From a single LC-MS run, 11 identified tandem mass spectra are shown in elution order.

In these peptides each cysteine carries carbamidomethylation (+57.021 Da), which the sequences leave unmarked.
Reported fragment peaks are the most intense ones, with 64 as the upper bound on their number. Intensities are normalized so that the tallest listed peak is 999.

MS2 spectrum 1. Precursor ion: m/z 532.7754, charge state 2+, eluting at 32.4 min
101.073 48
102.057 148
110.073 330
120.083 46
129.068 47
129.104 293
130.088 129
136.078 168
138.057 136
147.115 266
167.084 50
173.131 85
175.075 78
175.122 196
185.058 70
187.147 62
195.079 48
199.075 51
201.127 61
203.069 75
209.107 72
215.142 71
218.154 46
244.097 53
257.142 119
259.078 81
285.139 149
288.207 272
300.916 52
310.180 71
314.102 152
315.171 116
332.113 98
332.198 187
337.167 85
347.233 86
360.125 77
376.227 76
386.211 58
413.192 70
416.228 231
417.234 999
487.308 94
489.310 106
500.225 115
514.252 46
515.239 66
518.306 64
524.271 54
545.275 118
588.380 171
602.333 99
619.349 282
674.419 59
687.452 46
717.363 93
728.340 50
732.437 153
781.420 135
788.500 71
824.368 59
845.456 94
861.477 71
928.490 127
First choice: M(ox)NEEVVTVK (confidence 0.90)
Elemental formula: C44H77N11O17S
Monoisotopic mass: 1063.5220 Da
Bond coverage: 3 of 8
Neutral mass: 1063.536 Da
Explained peaks:
mz,ion
130.088,y1-NH3+
147.115,y1+
215.142,y4-NH3++
347.233,y3+
674.419,y6+

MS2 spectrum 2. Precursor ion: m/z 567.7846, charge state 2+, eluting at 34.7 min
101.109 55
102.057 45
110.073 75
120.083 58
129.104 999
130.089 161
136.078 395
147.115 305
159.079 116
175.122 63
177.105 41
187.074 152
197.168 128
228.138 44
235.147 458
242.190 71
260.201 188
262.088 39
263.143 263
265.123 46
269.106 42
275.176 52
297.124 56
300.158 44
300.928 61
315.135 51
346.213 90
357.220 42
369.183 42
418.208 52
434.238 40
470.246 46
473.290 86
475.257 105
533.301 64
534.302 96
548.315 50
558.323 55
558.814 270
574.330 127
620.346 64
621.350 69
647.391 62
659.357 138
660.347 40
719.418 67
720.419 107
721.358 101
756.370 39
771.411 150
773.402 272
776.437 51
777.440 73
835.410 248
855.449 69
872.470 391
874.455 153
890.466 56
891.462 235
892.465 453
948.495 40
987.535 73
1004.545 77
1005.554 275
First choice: DAINM(ox)VEAGAK (confidence 0.99)
Elemental formula: C46H79N13O18S
Monoisotopic mass: 1133.5387 Da
Bond coverage: 8 of 10
Neutral mass: 1133.555 Da
Explained peaks:
mz,ion
101.109,immonium K
102.057,immonium E
129.104,y1-H2O+
130.089,y1-NH3+
147.115,y1+
159.079,a2+
187.074,b2+
275.176,y3+
300.158,b3+
346.213,y4+
418.208,y8++
475.257,y5+
574.330,y6+
721.358,y7+
771.411,y8-CH4SO+
835.410,y8+
948.495,y9+

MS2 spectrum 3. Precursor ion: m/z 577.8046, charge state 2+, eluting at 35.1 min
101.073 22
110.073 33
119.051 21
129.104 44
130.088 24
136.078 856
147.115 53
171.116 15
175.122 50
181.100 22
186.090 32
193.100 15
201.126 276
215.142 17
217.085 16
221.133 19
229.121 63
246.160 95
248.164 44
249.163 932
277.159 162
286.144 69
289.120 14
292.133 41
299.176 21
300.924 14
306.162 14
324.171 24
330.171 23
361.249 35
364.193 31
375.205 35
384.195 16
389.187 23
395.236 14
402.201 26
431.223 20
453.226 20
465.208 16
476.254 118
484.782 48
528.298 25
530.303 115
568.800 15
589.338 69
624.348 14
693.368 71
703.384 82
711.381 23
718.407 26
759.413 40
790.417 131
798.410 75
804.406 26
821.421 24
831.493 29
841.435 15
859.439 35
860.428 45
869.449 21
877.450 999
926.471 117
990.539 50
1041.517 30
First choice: LGYQYPGSAAK (confidence 0.95)
Elemental formula: C53H79N13O16
Monoisotopic mass: 1153.5768 Da
Bond coverage: 6 of 10
Neutral mass: 1153.595 Da
Explained peaks:
mz,ion
101.073,immonium Q
129.104,y1-H2O+
130.088,y1-NH3+
136.078,immonium Y
147.115,y1+
171.116,b2+
201.126,y2-NH3+
384.195,int(PGSAA)
389.187,int(QYP)
530.303,y6+
568.800,prec-H2O++
693.368,y7+
804.406,y8-NH3+
821.421,y8+
1041.517,y10+
Likely co-fragmented peptide: YISSNLTEAR, charge 2, m/z 577.30; its peaks: y1+ 175.122, y2+ 246.160, b2+ 277.159, b3+ 364.193, y3+ 375.205, y4+ 476.254, y5+ 589.338, y6+ 703.384, y7+ 790.417, y8+ 877.450, y9+ 990.539

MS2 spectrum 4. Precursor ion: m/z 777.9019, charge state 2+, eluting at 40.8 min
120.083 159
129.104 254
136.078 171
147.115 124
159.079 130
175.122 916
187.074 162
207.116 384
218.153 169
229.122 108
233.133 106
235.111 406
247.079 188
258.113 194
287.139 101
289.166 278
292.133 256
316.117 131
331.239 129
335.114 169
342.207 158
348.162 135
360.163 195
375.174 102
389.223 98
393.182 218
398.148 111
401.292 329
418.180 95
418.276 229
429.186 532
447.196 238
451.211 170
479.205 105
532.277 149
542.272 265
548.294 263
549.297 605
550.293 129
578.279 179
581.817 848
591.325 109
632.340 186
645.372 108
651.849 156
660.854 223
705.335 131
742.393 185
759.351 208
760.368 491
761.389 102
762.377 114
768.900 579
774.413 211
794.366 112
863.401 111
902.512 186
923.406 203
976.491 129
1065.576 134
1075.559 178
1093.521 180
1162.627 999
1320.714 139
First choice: AYGTPYKEEDILR (confidence 0.99)
Elemental formula: C70H107N17O23
Monoisotopic mass: 1553.7726 Da
Bond coverage: 10 of 12
Neutral mass: 1553.789 Da
Explained peaks:
mz,ion
136.078,immonium Y
159.079,int(GT)
175.122,y1+
207.116,a2+
229.122,int(DI)
235.111,b2+
292.133,b3+
342.207,int(DIL)
375.174,b4-H2O+
389.223,int(PYK)
393.182,b4+
401.292,y3+
581.817,y9++
632.340,y10++
645.372,y5+
651.849,y11-H2O++
660.854,y11++
742.393,y12++
768.900,prec-H2O++
774.413,y6+
902.512,y7+
1065.576,y8+
1162.627,y9+

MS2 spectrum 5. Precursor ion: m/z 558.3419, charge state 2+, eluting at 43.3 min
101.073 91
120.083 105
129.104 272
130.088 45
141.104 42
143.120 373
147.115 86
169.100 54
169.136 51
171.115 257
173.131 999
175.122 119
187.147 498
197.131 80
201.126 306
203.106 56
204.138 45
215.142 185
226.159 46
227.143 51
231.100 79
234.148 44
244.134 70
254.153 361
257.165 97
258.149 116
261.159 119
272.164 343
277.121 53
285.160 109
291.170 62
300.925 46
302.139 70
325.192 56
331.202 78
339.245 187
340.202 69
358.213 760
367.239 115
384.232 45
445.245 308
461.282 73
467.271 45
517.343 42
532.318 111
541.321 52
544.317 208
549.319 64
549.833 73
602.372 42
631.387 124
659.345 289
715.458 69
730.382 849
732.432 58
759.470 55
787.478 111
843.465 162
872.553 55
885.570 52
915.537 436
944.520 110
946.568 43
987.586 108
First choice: KDIEILLGSK (confidence 0.90)
Elemental formula: C50H90N12O16
Monoisotopic mass: 1114.6598 Da
Bond coverage: 7 of 9
Neutral mass: 1114.669 Da
Explained peaks:
mz,ion
129.104,y1-H2O+
130.088,y1-NH3+
147.115,y1+
234.148,y2+
244.134,b2+
291.170,y3+
517.343,y5+
549.833,prec-NH3++
759.470,y7+
872.553,y8+
987.586,y9+
Likely co-fragmented peptide: GLTIADVSPGGK, charge 2, m/z 557.82; its peaks: b2+ 171.115, y2+ 204.138, y3+ 261.159, b3+ 272.164, y4+ 358.213, y5+ 445.245, y6+ 544.317, y7+ 659.345, y8+ 730.382, y9+ 843.465, y10+ 944.520

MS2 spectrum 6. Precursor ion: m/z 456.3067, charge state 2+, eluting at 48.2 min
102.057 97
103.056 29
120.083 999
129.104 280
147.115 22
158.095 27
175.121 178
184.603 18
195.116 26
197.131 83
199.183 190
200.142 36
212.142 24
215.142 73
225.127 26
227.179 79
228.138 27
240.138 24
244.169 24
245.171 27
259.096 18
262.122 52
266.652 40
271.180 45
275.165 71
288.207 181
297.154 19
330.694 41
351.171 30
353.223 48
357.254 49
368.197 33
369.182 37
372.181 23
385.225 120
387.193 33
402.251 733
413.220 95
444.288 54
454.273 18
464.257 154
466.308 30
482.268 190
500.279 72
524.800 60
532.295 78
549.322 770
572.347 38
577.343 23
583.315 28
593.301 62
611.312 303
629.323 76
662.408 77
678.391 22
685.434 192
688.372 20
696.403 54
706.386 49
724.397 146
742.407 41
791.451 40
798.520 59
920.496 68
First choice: LLLQSPLK (confidence 0.90)
Elemental formula: C43H78N10O11
Monoisotopic mass: 910.5852 Da
Bond coverage: 6 of 7
Neutral mass: 910.599 Da
Explained peaks:
mz,ion
129.104,y1-H2O+
147.115,y1+
199.183,a2+
227.179,b2+
357.254,y3+
444.288,y4+
572.347,y5+
685.434,y6+
798.520,y7+

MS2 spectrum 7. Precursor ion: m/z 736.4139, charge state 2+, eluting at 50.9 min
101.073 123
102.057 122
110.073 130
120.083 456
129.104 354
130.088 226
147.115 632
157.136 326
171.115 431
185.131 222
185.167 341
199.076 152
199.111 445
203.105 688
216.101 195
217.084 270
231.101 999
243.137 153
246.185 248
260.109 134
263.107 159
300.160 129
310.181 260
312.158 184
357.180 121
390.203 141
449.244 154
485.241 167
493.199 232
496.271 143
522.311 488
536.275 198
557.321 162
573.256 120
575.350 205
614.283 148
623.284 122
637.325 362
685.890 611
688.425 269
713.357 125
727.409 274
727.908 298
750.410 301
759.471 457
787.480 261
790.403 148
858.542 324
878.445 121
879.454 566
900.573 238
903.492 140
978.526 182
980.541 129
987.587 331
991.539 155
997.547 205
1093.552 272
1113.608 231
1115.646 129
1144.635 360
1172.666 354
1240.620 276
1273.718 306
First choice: TPTGQEVALSELVK (confidence 0.99)
Elemental formula: C64H110N16O23
Monoisotopic mass: 1470.7930 Da
Bond coverage: 10 of 13
Neutral mass: 1470.813 Da
Explained peaks:
mz,ion
101.073,immonium Q
102.057,immonium E
129.104,y1-H2O+
130.088,y1-NH3+
147.115,y1+
171.115,a2+
199.111,b2+
246.185,y2+
300.160,b3+
357.180,b4+
485.241,b5+
575.350,y5+
614.283,b6+
685.890,y13++
713.357,b7+
727.409,prec-H2O++
727.908,prec-NH3++
759.471,y7+
858.542,y8+
987.587,y9+
1115.646,y10+
1172.666,y11+
1273.718,y12+
Likely co-fragmented peptide: TEFDVELTSAGSSK, charge 2, m/z 735.86; its peaks: b2+ 231.101, y5+ 449.244, b4+ 493.199, y6+ 536.275, y7+ 637.325, y8+ 750.410, y9+ 879.454, y10+ 978.526, y11+ 1093.552, y12+ 1240.620

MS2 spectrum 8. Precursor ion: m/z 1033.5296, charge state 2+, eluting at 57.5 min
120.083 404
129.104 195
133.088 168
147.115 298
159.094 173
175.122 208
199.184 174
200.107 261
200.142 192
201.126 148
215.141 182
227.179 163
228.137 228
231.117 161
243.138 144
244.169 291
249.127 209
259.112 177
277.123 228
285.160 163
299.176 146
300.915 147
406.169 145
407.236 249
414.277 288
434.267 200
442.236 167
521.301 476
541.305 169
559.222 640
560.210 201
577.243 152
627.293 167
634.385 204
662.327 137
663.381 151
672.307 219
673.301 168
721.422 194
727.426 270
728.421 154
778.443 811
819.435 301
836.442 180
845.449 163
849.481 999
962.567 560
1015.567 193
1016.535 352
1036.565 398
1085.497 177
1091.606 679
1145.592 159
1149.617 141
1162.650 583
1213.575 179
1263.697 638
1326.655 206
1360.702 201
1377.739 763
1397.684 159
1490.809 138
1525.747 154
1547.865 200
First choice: EIAQVQALQTDELM(ox)AFSR (confidence 0.85)
Elemental formula: C88H144N24O31S
Monoisotopic mass: 2065.0150 Da
Bond coverage: 9 of 17
Neutral mass: 2065.045 Da
Explained peaks:
mz,ion
120.083,immonium F
175.122,y1+
215.141,a2+
243.138,b2+
442.236,b4+
541.305,b5+
627.293,y5+
836.442,b8-NH3+
1085.497,y9+
1213.575,y10+
1326.655,b12+
1397.684,y12+
1525.747,y13+

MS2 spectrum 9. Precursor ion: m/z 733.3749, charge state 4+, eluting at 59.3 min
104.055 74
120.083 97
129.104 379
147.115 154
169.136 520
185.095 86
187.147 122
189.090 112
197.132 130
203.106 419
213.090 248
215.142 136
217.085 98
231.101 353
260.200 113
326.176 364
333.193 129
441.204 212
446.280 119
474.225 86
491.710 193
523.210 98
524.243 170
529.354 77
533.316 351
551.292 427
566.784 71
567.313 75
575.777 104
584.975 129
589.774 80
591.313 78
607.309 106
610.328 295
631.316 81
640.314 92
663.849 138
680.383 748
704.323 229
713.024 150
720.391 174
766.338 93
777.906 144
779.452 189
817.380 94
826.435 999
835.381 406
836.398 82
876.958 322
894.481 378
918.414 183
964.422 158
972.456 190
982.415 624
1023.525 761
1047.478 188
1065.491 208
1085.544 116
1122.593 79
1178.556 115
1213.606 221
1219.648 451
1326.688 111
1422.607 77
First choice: TEDEKTPYTITPDILGALHEDEAMLK (confidence 0.99)
Elemental formula: C128H204N30O46S
Monoisotopic mass: 2929.4267 Da
Bond coverage: 13 of 25
Neutral mass: 2929.470 Da
Explained peaks:
mz,ion
104.055,immonium M
129.104,y1-H2O+
147.115,y1+
187.147,int(TI-CO)
197.132,int(TI-H2O)
203.106,a2+
213.090,b2-H2O+
215.142,int(TI)
231.101,b2+
260.200,y2+
326.176,int(PDI)
474.225,int(DEKT)
524.243,b9-H2O++
551.292,y15+++
584.975,y16+++
607.309,y11++
631.316,b11-H2O++
640.314,b11++
663.849,y12++
704.323,b6+
720.391,y13++
777.906,y14++
817.380,y7-H2O+
826.435,y15++
876.958,y16++
972.456,y8+
1047.478,b9-H2O+
1065.491,b9+
1085.544,y9+
1213.606,y11+
1219.648,y22-H2O++
1326.688,y12+

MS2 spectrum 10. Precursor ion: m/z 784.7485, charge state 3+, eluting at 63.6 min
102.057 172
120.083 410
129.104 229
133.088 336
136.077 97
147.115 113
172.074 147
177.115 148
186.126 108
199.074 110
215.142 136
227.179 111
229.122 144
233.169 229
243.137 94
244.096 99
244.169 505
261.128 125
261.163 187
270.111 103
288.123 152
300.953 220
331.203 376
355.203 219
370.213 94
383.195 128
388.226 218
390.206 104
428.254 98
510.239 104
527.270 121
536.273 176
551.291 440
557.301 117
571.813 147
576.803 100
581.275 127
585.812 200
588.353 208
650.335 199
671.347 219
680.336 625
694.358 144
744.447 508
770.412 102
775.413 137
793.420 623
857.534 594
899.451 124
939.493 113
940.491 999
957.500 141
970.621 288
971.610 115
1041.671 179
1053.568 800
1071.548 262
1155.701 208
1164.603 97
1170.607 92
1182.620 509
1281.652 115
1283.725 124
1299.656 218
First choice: ESAIKEGLENVEIFIEYGSPK (confidence 0.99)
Elemental formula: C106H166N24O36
Monoisotopic mass: 2351.1897 Da
Bond coverage: 13 of 20
Neutral mass: 2351.224 Da
Explained peaks:
mz,ion
102.057,a1+
120.083,immonium F
129.104,y1-H2O+
136.077,immonium Y
147.115,y1+
199.074,b2-H2O+
215.142,int(LE-CO)
229.122,int(VE)
233.169,int(IF-CO)
243.137,int(LE)
244.096,int(EN)
244.169,y2+
261.163,int(IF)
270.111,b3-H2O+
288.123,b3+
331.203,y3+
370.213,y4-H2O+
383.195,b4-H2O+
388.226,y4+
390.206,int(EIF)
428.254,int(IKEG)
527.270,b10-H2O++
536.273,b10++
551.291,y5+
576.803,b11-H2O++
585.812,b11++
650.335,b12++
680.336,y6+
775.413,y7-H2O+
793.420,y7+
939.493,b9-H2O+
940.491,y8+
957.500,b9+
1053.568,y9+
1071.548,b10+
1164.603,y10-H2O+
1170.607,b11+
1182.620,y10+
1281.652,b12-H2O+
1299.656,b12+

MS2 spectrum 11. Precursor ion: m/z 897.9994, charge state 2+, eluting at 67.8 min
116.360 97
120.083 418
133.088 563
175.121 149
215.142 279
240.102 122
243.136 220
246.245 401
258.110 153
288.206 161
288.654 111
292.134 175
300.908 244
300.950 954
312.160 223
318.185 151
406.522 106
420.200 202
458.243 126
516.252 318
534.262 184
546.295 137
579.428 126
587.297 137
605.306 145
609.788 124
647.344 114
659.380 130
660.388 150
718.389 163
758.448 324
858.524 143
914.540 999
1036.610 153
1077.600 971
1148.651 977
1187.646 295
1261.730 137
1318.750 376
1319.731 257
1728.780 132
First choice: ELSFGLAYGVVIEELR (confidence 0.99)
Elemental formula: C83H131N19O25
Monoisotopic mass: 1793.9564 Da
Bond coverage: 11 of 15
Neutral mass: 1793.984 Da
Explained peaks:
mz,ion
120.083,immonium F
175.121,y1+
215.142,a2+
243.136,b2+
288.206,y2+
292.134,int(SFG)
312.160,b3-H2O+
318.185,int(FGL)
516.252,b5-H2O+
534.262,b5+
546.295,y4+
647.344,b6+
659.380,y5+
718.389,b7+
758.448,y6+
914.540,y8+
1077.600,y9+
1148.651,y10+
1261.730,y11+
1318.750,y12+

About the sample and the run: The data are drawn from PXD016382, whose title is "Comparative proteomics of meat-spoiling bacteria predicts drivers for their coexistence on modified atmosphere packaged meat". Sample details: material: bacterial cells; medium: meat simulation medium; time: exponential growth phase. Digestion: trypsin. Mass spectrometer: Q Exactive HF-X. Fragmentation method: HCD.